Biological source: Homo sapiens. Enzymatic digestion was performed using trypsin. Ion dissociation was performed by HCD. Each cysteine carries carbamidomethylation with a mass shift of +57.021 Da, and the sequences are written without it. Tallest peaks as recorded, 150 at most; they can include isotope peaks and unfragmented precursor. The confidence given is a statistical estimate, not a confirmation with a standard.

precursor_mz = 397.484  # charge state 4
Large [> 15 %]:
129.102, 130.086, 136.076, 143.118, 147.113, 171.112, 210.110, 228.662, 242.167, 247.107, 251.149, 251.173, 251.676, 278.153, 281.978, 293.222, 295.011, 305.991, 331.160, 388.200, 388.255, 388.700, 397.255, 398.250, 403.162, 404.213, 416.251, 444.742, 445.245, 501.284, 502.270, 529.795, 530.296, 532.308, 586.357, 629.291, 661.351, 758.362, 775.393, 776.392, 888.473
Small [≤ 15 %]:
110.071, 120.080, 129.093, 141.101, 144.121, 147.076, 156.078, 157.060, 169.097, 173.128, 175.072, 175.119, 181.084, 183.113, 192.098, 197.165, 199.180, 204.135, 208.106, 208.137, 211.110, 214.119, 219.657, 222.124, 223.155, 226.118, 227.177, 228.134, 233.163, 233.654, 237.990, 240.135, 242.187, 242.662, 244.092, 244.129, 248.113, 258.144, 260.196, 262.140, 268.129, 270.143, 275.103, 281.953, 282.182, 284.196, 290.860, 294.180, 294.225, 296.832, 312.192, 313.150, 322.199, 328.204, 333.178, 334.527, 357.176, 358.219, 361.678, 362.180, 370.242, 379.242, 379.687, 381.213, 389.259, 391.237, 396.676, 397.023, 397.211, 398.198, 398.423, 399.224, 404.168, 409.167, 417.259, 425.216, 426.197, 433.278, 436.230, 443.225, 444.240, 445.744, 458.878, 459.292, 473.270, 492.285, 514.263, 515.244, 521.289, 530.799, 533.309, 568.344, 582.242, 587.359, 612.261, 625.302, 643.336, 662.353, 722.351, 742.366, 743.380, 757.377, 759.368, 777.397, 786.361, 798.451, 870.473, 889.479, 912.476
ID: LKSSIGLINEKAADK, confident, 99%
Explained intensity: 55%
Cleavages seen: 12 of 14
Precursor neutral mass: 1585.907 Da
Residues the ladder does not order: L1-K2
Peak labels:
y7	775.39
y8++	444.74
y10++	529.80
y1-H2O	129.10
int(IG-CO)	143.12
y10++ M+1	530.30
y1	147.11
y8++ M+1	445.25
y7++	388.20
y7 M+1	776.39
y6	661.35
y4	404.21
y8	888.47
y1-NH3	130.09
int(IG)	171.11
y5	532.31
a4	388.26
y9++	501.28
b6	586.36
y7-NH3	758.36
b4	416.25
y7++ M+1	388.70
int(LI-CO)	199.18
y2	262.14
y3	333.18
int(IN)	228.13
y8 M+1	889.48
y6 M+1	662.35
y6-H2O	643.34
b4-NH3	399.22
y8++ M+2	445.74
b2	242.19
y7-NH3++	379.69
y10++ M+2	530.80
y7-H2O	757.38
y7-NH3 M+1	759.37
int(NEKA)	443.23
b6-H2O	568.34
y9-H2O++	492.29
int(IGL)	284.20
y5 M+1	533.31
int(SS)	175.07
int(NE)	244.09
y7 M+2	777.40
b3-NH3	312.19
y2-H2O	244.13
y8-NH3++	436.23
y5-NH3++	258.14
int(SS-CO)	147.08
y8-H2O	870.47
int(IG-CO) M+1	144.12
b6 M+1	587.36
a4 M+1	389.26
int(INE)	357.18
int(LI)	227.18
y8+++	296.83
y9+++	334.53
int(SS-H2O)	157.06